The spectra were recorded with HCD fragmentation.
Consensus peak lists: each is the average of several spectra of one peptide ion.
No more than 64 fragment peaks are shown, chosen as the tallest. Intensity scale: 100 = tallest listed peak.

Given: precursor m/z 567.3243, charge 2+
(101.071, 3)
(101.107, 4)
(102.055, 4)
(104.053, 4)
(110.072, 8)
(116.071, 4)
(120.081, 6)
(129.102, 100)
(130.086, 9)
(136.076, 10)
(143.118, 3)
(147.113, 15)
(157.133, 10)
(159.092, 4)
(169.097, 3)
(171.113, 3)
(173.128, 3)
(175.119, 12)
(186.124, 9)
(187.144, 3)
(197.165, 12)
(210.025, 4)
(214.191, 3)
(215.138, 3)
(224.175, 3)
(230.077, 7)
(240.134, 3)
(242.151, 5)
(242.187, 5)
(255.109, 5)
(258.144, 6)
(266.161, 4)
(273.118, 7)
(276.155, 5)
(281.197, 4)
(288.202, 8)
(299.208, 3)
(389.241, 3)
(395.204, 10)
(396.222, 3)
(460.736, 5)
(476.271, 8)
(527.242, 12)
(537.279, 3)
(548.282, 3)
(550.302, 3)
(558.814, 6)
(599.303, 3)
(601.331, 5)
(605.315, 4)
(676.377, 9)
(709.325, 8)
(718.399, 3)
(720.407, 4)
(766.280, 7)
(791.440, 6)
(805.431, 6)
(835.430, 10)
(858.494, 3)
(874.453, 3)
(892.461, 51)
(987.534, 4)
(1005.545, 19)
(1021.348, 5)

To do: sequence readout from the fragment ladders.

The precursor's neutral mass is 1132.634 Da, given m/z 567.3243 and charge 2+.

The y series goes from the C-terminus, and its starting value is water plus a proton (19.018):
y1 147.113: +128.095 = K
y2 276.155: +129.042 = E
y3 389.241: +113.086 = L/I
y4 476.271: +87.030 = S
y5 605.315: +129.044 = E
y6 718.399: +113.084 = L/I
y7 805.431: +87.032 = S
y8 892.461: +87.030 = S
y9 1005.545: +113.084 = L/I
MH+ minus the last y ion: 128.10 = K

Series: b; read from: N-terminus; start: a proton (1.007):
b2 242.187: +241.180 = a gap (could be K + L/I, in either order)
b? 858.494: +616.307 = a gap (residues unknown)
b? 987.534: +129.040 = E
The last b ion falls 128.10 short of MH+ minus water, which corresponds to K

Match: KISSLESLEK, calculated mass 1132.634 Da. These steps cannot tell L from I.

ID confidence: near certain
Explained peaks:
a1+: 101.107
E immonium: 102.055
y1-H2O+: 129.102
y1-NH3+: 130.086
y1+: 147.113
a2+: 214.191
b2-H2O+: 224.175
b2+: 242.187
y2-H2O+: 258.144
y2+: 276.155
y3+: 389.241
y4+: 476.271
prec-NH3++: 558.814
y5+: 605.315
y6+: 718.399
y7+: 805.431
b8+: 858.494
y8-H2O+: 874.453
y8+: 892.461
b9+: 987.534
y9+: 1005.545